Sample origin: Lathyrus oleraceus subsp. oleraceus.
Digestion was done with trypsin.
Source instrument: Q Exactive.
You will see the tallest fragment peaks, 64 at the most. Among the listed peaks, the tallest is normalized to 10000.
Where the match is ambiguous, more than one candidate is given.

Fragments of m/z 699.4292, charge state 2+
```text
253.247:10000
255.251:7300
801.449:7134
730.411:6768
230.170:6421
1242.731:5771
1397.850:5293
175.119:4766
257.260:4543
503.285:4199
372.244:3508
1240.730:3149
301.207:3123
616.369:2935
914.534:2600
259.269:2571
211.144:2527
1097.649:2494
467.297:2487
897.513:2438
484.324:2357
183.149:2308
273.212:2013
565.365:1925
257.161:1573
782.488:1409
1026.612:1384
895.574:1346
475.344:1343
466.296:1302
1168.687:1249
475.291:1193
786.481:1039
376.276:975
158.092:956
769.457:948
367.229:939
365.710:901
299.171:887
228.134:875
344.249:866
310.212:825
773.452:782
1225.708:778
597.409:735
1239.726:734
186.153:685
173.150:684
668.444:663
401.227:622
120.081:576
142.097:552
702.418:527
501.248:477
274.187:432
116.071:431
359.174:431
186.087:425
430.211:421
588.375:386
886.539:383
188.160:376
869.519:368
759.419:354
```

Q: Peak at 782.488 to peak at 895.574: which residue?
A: The residue mass of leucine or isoleucine (L/I) is 113.084, which matches the gap of 113.086.

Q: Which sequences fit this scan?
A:
#1 (+229.16)-AAMLNALPIVR, 99%

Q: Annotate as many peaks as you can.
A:
y1-NH3+: 158.09
y1+: 175.12
LP-CO internal: 183.15
NA internal: 186.09
LP internal: 211.14
LN internal: 228.13
intact tag: 230.17
y2-NH3+: 257.16
a1+: 273.21
y2+: 274.19
LNA internal: 299.17
b1+: 301.21
PIV internal: 310.21
a2+: 344.25
MLN internal: 359.17
b2+: 372.24
AMLN internal: 430.21
y4-NH3+: 467.30
a3+: 475.29
y4+: 484.32
b3+: 503.29
a4+: 588.38
y5+: 597.41
b4+: 616.37
y6+: 668.44
a5+: 702.42
b5+: 730.41
a6+: 773.45
y7+: 782.49
b6+: 801.45
a7+: 886.54
y8+: 895.57
b7-NH3+: 897.51
b7+: 914.53
y9+: 1026.61
y10+: 1097.65
prec+: 1397.85

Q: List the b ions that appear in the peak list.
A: b1, b2, b3, b4, b5, b6 and b7.